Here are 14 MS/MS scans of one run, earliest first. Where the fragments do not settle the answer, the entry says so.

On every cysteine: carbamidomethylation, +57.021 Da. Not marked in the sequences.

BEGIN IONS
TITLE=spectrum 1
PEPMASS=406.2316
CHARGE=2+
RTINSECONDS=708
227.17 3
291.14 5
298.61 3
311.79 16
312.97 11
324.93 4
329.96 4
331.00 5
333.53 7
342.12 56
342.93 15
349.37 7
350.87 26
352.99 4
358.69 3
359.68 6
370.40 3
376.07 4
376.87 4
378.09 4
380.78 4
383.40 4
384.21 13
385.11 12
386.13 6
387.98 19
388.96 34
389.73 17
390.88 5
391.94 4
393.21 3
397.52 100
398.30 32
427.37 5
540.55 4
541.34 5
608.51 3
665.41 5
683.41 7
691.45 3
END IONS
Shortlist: no confident match

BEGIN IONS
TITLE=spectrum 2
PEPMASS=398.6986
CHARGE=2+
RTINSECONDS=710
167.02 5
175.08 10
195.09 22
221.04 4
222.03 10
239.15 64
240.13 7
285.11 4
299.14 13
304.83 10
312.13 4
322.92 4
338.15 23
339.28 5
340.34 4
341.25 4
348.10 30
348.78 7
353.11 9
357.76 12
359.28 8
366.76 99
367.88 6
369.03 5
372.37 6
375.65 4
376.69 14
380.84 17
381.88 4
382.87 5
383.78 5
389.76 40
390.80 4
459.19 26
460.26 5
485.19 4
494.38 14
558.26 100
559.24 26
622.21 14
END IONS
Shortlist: no peptide assigned

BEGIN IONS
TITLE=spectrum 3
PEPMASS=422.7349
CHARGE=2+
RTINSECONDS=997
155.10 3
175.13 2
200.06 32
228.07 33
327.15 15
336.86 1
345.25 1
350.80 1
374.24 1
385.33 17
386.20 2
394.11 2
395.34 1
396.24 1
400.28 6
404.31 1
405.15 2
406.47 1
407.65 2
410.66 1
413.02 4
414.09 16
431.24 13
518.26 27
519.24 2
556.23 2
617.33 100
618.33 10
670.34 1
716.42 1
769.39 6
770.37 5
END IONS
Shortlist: no reliable match

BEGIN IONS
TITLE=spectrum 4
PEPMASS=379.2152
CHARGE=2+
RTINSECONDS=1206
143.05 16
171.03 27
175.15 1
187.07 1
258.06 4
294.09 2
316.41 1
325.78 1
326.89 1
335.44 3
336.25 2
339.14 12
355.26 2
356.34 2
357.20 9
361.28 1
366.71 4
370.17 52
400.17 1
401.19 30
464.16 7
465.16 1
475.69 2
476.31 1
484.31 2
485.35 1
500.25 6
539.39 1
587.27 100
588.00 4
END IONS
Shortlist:
* AVSVPER (leaning)
Peak labels:
y3	401.19
y4	500.25
y5	587.27
y5(2+)	294.09
b2	171.03
b3	258.06
b4	357.20
b4-H2O	339.14
a2	143.05
precursor-H2O(2+)	370.17

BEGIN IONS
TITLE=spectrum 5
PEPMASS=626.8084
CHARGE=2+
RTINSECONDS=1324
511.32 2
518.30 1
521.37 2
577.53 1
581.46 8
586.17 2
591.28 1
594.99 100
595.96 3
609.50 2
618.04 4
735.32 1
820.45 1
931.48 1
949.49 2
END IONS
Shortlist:
* M(ox)RETSNPVFR (fairly confident)
Peak labels:
y4	518.30
b6	735.32
precursor-H2O(2+)	618.04

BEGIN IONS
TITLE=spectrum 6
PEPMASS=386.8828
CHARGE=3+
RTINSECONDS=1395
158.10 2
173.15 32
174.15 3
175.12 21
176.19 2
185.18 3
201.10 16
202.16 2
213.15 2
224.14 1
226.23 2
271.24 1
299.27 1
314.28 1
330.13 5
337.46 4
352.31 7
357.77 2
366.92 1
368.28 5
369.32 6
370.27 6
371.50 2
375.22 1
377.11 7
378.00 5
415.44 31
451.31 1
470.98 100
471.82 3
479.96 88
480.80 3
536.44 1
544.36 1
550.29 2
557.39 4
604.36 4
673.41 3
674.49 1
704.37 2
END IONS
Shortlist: unassigned

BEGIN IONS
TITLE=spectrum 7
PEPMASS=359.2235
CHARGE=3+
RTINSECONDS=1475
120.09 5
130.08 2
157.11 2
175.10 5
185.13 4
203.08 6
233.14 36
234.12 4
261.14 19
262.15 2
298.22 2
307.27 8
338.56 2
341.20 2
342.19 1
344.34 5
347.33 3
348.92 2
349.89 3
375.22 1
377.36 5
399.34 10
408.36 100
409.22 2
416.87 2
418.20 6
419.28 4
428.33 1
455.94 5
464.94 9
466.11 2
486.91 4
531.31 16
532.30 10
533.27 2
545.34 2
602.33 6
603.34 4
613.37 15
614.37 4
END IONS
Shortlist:
* FITTPGALKK (doubtful)
Peak labels:
y6	613.37
y6(2+)	307.27
y8(2+)	408.36
y9(2+)	464.94
b2	261.14
y8-H2O(2+)	399.34
a2	233.14
y6 M+1	614.37

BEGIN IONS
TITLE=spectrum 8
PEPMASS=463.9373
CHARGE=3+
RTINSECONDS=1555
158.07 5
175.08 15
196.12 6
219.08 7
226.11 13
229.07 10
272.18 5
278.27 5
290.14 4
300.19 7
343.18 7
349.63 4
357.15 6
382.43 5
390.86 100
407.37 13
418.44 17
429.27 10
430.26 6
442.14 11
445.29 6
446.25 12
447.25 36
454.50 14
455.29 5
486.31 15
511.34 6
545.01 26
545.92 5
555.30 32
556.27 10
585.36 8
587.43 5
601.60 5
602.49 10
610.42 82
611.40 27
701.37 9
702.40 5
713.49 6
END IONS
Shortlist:
* RLLGAVPQPDPAR (leaning)
Peak labels:
y1	175.08
y3	343.18
y5	555.30
y5(2+)	278.27
y7(2+)	390.86
b5	511.34
b6	610.42
b8(2+)	418.44
y1-NH3	158.07
y2-NH3	229.07
y5 M+1	556.27
b6 M+1	611.40

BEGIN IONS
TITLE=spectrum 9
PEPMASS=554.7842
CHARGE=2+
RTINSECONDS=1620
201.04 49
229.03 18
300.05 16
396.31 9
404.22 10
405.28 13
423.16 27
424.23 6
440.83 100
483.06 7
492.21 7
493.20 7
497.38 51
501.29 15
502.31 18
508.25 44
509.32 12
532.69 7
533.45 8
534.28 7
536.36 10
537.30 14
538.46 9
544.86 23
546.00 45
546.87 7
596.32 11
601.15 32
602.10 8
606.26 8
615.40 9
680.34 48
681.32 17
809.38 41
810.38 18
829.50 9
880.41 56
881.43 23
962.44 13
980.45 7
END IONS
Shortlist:
* DIAEEFTRK (confident)
Peak labels:
y3	404.22
y5	680.34
y6	809.38
y6(2+)	405.28
y7	880.41
y7(2+)	440.83
y8(2+)	497.38
b2	229.03
b3	300.05
b8	962.44
y6-H2O(2+)	396.31
a2	201.04
precursor-H2O(2+)	546.00
y5 M+1	681.32
y6 M+1	810.38
y7 M+1	881.43

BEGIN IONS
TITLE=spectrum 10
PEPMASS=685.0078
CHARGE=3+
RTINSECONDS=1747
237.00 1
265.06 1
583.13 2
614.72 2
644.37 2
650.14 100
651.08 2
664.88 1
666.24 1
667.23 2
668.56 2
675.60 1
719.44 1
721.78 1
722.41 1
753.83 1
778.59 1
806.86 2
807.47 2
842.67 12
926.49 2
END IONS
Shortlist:
* RLVEEAGGDWNATTIAHGR (tentative)
Peak labels:
b15(2+)	807.47
y12(2+) or b12(2+)	650.14
y16(2+) or b16(2+)	842.67

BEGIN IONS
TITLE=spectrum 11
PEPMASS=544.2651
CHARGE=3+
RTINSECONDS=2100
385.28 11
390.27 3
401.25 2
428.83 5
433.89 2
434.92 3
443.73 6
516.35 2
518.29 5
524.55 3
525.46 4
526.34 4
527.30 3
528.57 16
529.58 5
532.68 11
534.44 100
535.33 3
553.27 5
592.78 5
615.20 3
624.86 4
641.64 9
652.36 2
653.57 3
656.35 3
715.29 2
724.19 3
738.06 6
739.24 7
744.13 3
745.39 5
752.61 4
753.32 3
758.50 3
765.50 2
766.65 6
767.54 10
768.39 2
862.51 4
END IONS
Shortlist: unassigned

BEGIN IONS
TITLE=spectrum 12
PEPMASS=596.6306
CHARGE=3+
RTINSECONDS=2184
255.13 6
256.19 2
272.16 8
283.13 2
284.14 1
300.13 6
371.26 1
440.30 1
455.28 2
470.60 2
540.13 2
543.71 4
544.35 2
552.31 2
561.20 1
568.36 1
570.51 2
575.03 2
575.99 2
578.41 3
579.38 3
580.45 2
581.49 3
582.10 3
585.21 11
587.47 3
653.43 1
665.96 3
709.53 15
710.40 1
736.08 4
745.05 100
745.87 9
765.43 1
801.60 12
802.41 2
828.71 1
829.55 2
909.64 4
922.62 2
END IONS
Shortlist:
* WLASEDFSQAIDHLR (confident)
Peak labels:
y9(2+)	543.71
y11(2+)	665.96
y12(2+)	709.53
y13(2+)	745.05
y14(2+)	801.60
b2	300.13
b5	587.47
a2	272.16

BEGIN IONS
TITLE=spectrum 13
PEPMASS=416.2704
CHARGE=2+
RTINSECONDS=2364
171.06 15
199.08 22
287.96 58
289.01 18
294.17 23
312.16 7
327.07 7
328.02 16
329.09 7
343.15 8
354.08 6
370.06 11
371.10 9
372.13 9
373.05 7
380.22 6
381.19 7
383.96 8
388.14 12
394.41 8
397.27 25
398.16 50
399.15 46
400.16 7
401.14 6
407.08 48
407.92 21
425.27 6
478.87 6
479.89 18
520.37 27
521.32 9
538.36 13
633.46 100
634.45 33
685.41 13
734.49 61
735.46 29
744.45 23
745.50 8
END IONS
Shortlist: unknown

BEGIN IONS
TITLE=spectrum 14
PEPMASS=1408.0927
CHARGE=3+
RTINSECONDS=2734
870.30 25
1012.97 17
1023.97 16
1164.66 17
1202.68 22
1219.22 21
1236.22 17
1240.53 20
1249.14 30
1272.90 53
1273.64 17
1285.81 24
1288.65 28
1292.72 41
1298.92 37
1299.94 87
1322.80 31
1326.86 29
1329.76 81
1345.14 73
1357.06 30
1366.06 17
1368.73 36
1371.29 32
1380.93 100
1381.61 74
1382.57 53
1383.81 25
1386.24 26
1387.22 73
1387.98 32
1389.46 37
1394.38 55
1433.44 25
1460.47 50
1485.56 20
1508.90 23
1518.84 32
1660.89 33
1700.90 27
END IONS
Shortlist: no reliable match

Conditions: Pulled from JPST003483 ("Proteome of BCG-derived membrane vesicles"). Origin (species): Mycobacterium tuberculosis variant bovis BCG. Conditions of this sample: strain: BCG; material: membrane vesicles; extract: SDS-PAGE in-gel tryptic digest. The proteins underwent trypsin digestion. Instrument = LTQ Orbitrap Velos Pro. The fragment scans are low resolution (about ±0.5 m/z).